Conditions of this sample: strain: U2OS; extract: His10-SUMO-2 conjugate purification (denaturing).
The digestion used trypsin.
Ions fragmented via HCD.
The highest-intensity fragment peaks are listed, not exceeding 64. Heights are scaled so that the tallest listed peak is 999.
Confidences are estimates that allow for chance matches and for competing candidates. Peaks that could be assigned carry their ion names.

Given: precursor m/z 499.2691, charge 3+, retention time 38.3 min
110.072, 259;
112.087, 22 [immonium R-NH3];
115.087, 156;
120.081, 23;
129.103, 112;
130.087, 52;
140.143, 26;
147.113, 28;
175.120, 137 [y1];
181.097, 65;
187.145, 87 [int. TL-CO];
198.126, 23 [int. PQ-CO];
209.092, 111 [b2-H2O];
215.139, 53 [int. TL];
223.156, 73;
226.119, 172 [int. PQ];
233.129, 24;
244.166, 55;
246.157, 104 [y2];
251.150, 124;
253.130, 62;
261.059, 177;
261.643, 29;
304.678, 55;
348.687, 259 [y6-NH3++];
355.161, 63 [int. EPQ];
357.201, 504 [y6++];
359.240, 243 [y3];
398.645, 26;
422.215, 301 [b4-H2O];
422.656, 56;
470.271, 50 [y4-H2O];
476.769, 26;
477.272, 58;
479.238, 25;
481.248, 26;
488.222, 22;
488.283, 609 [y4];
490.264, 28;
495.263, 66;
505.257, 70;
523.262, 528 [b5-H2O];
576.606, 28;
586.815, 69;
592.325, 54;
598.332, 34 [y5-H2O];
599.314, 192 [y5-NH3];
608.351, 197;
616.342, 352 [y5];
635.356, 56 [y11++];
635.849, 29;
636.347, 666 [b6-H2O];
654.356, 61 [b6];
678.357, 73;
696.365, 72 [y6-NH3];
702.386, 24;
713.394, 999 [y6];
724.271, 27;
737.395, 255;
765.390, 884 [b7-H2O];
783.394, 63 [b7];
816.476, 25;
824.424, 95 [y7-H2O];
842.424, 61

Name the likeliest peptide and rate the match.
1. EPGRTLEPQELAR (0.99)

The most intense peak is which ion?
At m/z 713.394: y6, corresponding to the last 6 residues (PQELAR), charge 1+.

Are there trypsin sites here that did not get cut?
Count: 1. Location: after R4.

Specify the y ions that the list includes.
y1, y2, y3, y4, y5, y6 and y11.